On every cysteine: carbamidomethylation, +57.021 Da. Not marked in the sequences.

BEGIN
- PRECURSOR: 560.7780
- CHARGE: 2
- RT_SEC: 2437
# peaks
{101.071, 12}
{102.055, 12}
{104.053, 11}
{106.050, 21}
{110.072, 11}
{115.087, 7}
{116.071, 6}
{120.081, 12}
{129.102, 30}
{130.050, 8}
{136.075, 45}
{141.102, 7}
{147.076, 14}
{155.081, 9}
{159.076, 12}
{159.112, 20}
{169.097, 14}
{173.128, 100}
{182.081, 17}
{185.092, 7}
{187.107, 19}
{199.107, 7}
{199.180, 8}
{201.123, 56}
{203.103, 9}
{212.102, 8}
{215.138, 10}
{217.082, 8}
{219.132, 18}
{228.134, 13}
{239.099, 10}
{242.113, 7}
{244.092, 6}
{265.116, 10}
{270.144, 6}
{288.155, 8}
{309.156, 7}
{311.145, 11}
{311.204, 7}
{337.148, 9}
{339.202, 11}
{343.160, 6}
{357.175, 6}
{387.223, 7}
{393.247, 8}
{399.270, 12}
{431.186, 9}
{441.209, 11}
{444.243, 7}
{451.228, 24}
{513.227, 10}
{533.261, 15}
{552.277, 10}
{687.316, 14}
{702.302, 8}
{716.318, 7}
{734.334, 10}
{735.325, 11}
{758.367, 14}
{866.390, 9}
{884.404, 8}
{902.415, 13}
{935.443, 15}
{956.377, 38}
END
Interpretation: SLSSSSQGPALS (confidence 99%)
Mods: none | Elemental formula: C45H77N13O20 | Calculated monoisotopic mass: 1119.5408 Da | Error: +0.6 ppm | Bonds covered: 6 of 11 | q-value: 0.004 | From protein: Keratin, type I cytoskeletal 20 (Krt20, Q9D312) | Protein positions: 11-22 | Residues the ladder does not order: S1-L2, S4-Q7, P9-A10
Fragment ions: immonium Q = 101.071; y1 = 106.050; a2 = 173.128; b2 = 201.123; y2 = 219.132; b3-H2O = 270.144; b3 = 288.155; int. GPAL = 339.202; b4-H2O = 357.175; y4 = 387.223; y5 = 444.243; b8-H2O = 716.318; b8 = 734.334; b10-H2O = 884.404; b10 = 902.415

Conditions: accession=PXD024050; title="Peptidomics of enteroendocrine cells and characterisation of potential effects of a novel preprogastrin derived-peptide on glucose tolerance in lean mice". This sample is of Mus musculus origin. Which protease was used? None; the peptides were measured undigested. The data come from Q Exactive.